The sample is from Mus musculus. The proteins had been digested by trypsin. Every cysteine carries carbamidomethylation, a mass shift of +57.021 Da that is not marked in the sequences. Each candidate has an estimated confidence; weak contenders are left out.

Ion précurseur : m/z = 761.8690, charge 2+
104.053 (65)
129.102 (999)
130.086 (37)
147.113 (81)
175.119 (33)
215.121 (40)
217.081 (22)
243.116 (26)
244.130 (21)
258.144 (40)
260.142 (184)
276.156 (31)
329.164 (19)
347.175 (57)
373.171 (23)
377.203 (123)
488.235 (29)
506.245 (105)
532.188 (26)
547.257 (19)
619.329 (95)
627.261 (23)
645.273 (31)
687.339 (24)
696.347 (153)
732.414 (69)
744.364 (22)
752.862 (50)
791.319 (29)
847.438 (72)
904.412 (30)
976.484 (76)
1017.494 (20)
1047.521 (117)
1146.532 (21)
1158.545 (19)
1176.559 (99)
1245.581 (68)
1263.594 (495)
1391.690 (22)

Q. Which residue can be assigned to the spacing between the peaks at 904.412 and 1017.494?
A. The two peaks differ by 113.082; this matches leucine or isoleucine (L/I), residue mass 113.084.

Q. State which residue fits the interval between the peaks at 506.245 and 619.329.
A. They sit 113.084 apart, and that matches leucine or isoleucine (L/I) (residue mass 113.084).

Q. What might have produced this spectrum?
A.
  MKSEAEDILETEK | 99%

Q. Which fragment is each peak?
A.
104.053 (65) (immonium M)
129.102 (999) (y1-H2O)
130.086 (37) (y1-NH3)
147.113 (81) (y1)
175.119 (33) (?)
215.121 (40) (?)
217.081 (22) (internal SE)
243.116 (26) (b2-NH3)
244.130 (21) (?)
258.144 (40) (y2-H2O)
260.142 (184) (b2)
276.156 (31) (y2)
329.164 (19) (b3-H2O)
347.175 (57) (b3)
373.171 (23) (?)
377.203 (123) (y3)
488.235 (29) (y4-H2O)
506.245 (105) (y4)
532.188 (26) (?)
547.257 (19) (b5)
619.329 (95) (y5)
627.261 (23) (?)
645.273 (31) (?)
687.339 (24) (y12-H2O 2+)
696.347 (153) (y12 2+)
732.414 (69) (y6)
744.364 (22) (?)
752.862 (50) (prec-H2O 2+)
791.319 (29) (b7)
847.438 (72) (y7)
904.412 (30) (b8)
976.484 (76) (y8)
1017.494 (20) (b9)
1047.521 (117) (y9)
1146.532 (21) (b10)
1158.545 (19) (y10-H2O)
1176.559 (99) (y10)
1245.581 (68) (y11-H2O)
1263.594 (495) (y11)
1391.690 (22) (y12)

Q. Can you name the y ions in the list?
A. y1, y2, y3, y4, y5, y6, y7, y8, y9, y10, y11 and y12.